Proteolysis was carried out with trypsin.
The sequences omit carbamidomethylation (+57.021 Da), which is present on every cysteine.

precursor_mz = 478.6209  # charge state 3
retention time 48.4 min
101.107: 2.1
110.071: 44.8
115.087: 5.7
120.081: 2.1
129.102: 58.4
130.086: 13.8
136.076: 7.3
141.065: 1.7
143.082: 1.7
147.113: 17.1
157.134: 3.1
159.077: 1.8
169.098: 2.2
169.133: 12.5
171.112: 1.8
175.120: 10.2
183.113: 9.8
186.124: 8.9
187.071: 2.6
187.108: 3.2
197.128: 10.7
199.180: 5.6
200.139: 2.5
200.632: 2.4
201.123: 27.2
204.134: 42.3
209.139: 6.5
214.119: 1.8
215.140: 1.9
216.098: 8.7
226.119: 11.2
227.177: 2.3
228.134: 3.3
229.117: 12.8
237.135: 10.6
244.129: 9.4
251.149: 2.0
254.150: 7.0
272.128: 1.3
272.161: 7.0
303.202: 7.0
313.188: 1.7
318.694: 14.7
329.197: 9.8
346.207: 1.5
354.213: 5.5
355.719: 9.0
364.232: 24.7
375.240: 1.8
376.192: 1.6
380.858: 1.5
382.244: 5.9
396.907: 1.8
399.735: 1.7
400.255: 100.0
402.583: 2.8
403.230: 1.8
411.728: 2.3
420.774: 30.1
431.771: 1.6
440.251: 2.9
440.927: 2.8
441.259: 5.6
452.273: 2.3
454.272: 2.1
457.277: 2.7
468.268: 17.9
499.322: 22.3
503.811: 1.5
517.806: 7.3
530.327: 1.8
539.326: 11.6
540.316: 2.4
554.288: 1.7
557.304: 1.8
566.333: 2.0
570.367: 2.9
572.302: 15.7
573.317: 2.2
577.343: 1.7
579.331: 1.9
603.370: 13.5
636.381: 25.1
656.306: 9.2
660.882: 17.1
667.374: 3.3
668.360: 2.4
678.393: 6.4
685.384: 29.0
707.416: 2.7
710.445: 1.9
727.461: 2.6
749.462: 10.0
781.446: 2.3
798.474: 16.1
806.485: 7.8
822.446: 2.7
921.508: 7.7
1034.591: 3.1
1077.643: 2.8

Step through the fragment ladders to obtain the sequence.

The neutral mass of the precursor (m/z 478.6209, 3+) is 1432.841 Da.

y series, read from the C-terminus, starting from water plus a proton (19.018):
y1 147.113: +128.095 = K
y2 204.134: +57.021 = G
y3 303.202: +99.068 = V
y4 400.255: +97.053 = P
y5 499.322: +99.067 = V
y6 636.381: +137.059 = H
y7 749.462: +113.081 = L/I
y 1077.643: +328.181 = a stretch that the mass alone does not identify
Taking the last y ion from MH+ leaves 356.21 = a stretch that the mass alone does not identify

b-ion series, N-terminus onward, starting at 1.007 (a proton):
b2 229.117: +228.110 = a gap that fits D + L/I, or E + V, or M + P (order open)
b 572.302: +343.185 = a stretch that the mass alone does not identify
b 685.384: +113.082 = L/I
b 798.474: +113.090 = L/I
b 1034.591: +236.117 = a gap that fits H + V (order open)

The complement of y 1077.643 lies 128.10 from b 229.117: K
The complement of y 1077.643 lies 215.09 from b 572.302: a gap that fits N + T, or Q + S (order open)

From these steps alone: [228.110]K[215.09]LLHVPVGK. L = Leu or Ile.

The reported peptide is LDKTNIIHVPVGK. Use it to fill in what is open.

228.110 Da is LD, whose residues add up to 228.111.
215.09 Da is TN, whose residues add up to 215.091.
Its calculated mass is 1432.840 Da, and the precursor gives 1432.841.

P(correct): 99%
Interpreted peaks: 101.107 -> Imm-K, 110.071 -> Imm-H, 129.102 -> y1-H2O, 130.086 -> y1-NH3, 147.113 -> y1, 169.133 -> int. VP-CO, 186.124 -> y2-H2O, 187.108 -> y2-NH3, 197.128 -> int. VP, 199.180 -> int. II-CO, 200.139 -> int. NI-CO, 200.632 -> y4(2+), 201.123 -> a2, 204.134 -> y2, 209.139 -> int. HV-CO, 216.098 -> int. TN, 227.177 -> int. II, 228.134 -> int. NI, 229.117 -> b2, 237.135 -> int. HV, 244.129 -> int. DK, 251.149 -> int. IH, 254.150 -> int. PVG, 303.202 -> y3, 318.694 -> y6(2+), 364.232 -> int. IIH, 375.240 -> y7(2+), 382.244 -> y4-H2O, 399.735 -> b7(2+), 400.255 -> y4, 402.583 -> y11(3+), 431.771 -> y8(2+), 440.251 -> b4-H2O, 440.927 -> y12(3+), 457.277 -> int. KTNI, 468.268 -> b8(2+), 499.322 -> y5, 517.806 -> b9(2+), 530.327 -> y10-H2O(2+), 539.326 -> y10(2+), 554.288 -> b5-H2O, 566.333 -> b10(2+), 572.302 -> b5, 603.370 -> y11(2+), 636.381 -> y6, 660.882 -> y12(2+), 667.374 -> b6-H2O, 668.360 -> b6-NH3, 685.384 -> b6, 749.462 -> y7, 781.446 -> b7-NH3, 798.474 -> b7, 1034.591 -> b9, 1077.643 -> y10